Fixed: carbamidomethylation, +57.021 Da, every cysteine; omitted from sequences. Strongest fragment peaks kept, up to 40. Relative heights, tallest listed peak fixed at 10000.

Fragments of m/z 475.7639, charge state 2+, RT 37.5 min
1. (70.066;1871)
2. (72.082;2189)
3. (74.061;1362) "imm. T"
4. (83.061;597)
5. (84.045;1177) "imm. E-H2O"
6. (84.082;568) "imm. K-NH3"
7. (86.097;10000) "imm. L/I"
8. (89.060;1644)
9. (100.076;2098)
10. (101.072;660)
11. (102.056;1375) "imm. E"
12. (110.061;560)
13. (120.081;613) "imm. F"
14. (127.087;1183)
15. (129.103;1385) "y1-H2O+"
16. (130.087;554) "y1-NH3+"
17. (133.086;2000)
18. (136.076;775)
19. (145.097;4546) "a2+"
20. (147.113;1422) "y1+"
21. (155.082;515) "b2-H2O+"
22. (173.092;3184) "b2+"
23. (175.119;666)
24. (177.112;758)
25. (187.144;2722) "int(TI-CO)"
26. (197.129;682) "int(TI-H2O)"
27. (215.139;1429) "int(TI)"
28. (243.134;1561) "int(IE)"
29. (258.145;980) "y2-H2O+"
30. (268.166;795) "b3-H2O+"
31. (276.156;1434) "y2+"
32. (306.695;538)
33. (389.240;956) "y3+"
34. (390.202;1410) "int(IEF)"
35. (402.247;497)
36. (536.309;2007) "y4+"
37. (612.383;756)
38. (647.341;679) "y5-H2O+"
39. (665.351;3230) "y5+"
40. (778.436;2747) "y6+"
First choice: ATIEFLEK
Confidence: near certain, 99%
Mods: none
Theoretical neutral mass: 949.5120 Da
Precursor mass error: +1.3 ppm
Taxon: Photorhabdus laumondii
Observed mass: 949.513 Da

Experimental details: The sample was prepared from Photorhabdus laumondii. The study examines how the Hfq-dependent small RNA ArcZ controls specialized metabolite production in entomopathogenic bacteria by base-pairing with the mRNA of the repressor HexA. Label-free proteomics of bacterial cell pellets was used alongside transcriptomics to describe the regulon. For digestion, trypsin was used. Note that the instrument was Q Exactive.